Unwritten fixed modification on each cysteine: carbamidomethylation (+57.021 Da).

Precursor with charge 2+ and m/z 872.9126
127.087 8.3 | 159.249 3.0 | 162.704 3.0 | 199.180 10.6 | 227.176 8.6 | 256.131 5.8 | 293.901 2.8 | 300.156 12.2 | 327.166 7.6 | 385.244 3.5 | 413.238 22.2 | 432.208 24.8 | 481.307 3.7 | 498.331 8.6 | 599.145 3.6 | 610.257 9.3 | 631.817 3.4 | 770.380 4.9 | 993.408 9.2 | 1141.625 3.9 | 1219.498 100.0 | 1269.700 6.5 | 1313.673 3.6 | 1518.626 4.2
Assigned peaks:
mz,ion
199.18,a2
227.18,b2
300.16,int(LAD)
385.24,a4
413.24,b4
610.26,y11^2+
993.41,y9
1219.50,y11
1518.63,y14
Best match: LLADLPEGSADQCAER
Reliability: 0.90
Chemical formula: C71H117N21O28S
Theoretical neutral mass: 1743.8098 Da
Mass error: +0.5 ppm

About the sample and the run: Species sampled: Pseudomonas aeruginosa BWHPSA046. The digesting enzyme was trypsin. The instrument was Q Exactive Plus. These are deconvoluted peaks, so an ion of higher charge, the precursor included, can appear at its 1+ m/z.